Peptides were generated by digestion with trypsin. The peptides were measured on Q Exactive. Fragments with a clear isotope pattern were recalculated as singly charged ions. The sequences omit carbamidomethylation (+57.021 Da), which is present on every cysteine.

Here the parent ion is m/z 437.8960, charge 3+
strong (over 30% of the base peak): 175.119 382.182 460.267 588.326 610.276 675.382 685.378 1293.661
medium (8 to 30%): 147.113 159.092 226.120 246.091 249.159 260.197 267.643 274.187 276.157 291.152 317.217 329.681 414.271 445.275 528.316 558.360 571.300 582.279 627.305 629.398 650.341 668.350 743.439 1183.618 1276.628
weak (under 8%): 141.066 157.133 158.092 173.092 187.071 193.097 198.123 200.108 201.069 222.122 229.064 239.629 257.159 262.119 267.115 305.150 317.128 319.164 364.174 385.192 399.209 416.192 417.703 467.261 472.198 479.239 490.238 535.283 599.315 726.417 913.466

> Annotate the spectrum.
y1-NH3+ (158.092); immonium W (159.092); y1+ (175.119); PQ-CO internal (198.123); b3++ (200.108); y3-NH3++ (222.122); PQ internal (226.120); b4-H2O++ (239.629); y2-NH3+ (257.159); y2+ (274.187); b5-H2O++ (305.150); b3-NH3+ (382.182); b3+ (399.209); b7-H2O++ (417.703); y3+ (460.267); b4-NH3+ (479.239); y8++ (535.283); y4-NH3+ (571.300); y4+ (588.326); b5-NH3+ (610.276); b5+ (627.305); y5-NH3+ (668.350); y5+ (685.378); y7+ (913.466); y9+ (1183.618)

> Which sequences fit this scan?
QNRPMPQWVR (prob. 99%)

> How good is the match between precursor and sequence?
Referenced to the computed m/z of 437.8961, the error is -0.3 ppm.